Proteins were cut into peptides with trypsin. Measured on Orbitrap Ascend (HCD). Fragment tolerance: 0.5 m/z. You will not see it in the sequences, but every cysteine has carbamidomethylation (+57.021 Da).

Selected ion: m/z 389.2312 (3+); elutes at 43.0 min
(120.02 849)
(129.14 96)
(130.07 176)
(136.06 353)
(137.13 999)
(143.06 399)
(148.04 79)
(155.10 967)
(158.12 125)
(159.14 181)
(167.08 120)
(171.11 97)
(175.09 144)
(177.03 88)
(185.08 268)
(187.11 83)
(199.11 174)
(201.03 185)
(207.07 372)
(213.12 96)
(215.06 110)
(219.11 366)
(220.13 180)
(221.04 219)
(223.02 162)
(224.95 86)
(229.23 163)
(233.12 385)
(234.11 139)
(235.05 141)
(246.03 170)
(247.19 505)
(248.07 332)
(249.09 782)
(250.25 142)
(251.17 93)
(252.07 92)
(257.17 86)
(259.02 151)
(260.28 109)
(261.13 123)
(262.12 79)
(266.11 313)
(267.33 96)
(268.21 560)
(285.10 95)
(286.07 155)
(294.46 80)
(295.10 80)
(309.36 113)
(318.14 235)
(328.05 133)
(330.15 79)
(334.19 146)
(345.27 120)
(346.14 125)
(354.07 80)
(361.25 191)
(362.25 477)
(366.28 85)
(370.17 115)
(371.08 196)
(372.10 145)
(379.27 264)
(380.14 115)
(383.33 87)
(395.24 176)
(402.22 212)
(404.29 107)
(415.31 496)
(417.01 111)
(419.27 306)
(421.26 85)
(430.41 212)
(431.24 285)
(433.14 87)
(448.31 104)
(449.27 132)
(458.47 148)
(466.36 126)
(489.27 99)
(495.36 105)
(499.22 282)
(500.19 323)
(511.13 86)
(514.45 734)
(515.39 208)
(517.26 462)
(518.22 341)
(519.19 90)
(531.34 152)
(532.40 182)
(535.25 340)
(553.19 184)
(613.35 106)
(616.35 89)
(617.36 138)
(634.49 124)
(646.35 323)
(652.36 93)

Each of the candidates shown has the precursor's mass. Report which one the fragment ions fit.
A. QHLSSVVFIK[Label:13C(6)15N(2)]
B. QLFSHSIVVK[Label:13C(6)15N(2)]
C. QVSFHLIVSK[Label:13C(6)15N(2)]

QHLSSVVFIK[Label:13C(6)15N(2)], option A. Tally of matched b and y ions: 13 for A, 8 for B and 3 for C.

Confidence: secure, 99%
Annotated peaks:
F immonium 120.02
y1-H2O 137.13
y1 155.10
b2 266.11
y2 268.21
b3 379.27
y3 415.31
y4 514.45
y4 isotope 515.39
b5 553.19
y5 613.35
b6 652.36